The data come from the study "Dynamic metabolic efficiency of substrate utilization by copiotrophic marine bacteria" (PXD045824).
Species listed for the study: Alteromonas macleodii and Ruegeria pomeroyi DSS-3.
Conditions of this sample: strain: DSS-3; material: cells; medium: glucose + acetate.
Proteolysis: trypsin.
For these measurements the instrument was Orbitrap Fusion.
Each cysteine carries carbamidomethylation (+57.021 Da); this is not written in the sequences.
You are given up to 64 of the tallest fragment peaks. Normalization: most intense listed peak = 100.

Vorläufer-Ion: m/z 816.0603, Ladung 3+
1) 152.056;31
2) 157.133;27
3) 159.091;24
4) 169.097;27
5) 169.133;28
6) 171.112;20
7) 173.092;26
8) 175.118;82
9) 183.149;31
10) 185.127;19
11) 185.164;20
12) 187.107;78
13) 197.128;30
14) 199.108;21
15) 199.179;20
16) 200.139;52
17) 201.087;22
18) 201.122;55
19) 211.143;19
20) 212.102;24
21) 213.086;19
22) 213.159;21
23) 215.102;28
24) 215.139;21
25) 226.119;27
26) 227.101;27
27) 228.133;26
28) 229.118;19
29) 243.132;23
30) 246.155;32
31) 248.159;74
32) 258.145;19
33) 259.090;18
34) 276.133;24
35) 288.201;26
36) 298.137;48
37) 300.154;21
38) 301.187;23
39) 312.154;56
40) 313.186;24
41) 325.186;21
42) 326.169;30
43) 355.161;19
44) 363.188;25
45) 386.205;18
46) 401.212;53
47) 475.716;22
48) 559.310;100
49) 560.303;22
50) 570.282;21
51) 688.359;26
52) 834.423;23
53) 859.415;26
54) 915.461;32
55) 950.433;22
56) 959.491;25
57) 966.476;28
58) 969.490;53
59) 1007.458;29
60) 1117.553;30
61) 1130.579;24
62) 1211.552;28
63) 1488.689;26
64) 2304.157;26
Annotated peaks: 248.159 -> y2 | 363.188 -> y3 | 559.310 -> y5 | 834.423 -> y8 | 1211.552 -> y11 | 200.139 -> b2 | 301.187 -> b3 | 173.092 -> y3-H2O²⁺ | 688.359 -> y6-H2O | 959.491 -> b9-NH3 | 276.133 -> internal GAF | 312.154 -> internal PVD
Top candidate: AKTQDFTAIMKDMMGAFPVDTK
Chance of being right: 90%
Also possible: none close
Calculated mass: 2445.1742 Da | Bond coverage: 7 of 21 | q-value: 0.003 | Source protein: Phasin, PhaP (phaP, Q5LTW7) | Protein positions: 2-23 | Taxon: Ruegeria pomeroyi | Neutral mass: 2445.159 Da | Residues the ladder does not order: A1-K2, Q4-K11, D12-M14, G15-F17, P18-V19, T21-K22